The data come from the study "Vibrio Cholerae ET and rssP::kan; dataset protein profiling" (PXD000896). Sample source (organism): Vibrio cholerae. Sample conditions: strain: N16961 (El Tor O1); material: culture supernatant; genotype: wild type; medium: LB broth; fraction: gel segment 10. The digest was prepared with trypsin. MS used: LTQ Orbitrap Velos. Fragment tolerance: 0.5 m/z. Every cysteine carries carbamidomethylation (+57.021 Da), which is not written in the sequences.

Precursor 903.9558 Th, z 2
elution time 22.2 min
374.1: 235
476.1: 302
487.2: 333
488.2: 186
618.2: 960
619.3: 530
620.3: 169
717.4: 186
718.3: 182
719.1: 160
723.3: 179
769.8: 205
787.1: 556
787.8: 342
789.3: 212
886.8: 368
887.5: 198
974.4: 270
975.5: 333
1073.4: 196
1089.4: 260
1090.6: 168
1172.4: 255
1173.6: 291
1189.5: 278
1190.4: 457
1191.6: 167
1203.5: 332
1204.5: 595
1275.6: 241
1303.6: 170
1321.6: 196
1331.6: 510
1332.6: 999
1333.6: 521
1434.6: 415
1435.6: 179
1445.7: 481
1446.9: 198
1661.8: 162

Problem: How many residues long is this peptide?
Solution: Residues: 17.

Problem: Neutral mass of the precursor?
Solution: With 1.00728 as the proton mass, (m/z − 1.00728) × 2 = 1805.897 Da.

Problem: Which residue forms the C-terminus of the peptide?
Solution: K, that is, lysine.

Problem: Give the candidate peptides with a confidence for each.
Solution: SFQIGADNGEAVMLNIK
Conf.: very high

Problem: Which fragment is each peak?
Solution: 374.1 y3, 476.1 b4, 487.2 y4, 618.2 y5, 717.4 y6, 723.3 y14++, 787.1 y15++, 974.4 y9, 1073.4 b11-NH3, 1172.4 b12-NH3, 1189.5 b12, 1203.5 y11, 1331.6 y13

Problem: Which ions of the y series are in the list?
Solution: y3, y4, y5, y6, y9, y11, y13, y14 and y15.

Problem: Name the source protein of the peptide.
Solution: Flagellin C (flaC, P0C6C5), residues 146 to 162.

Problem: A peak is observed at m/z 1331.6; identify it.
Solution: The ion observed at m/z 1331.6 is y13. It represents the last 13 residues (GADNGEAVMLNIK), charge 1+.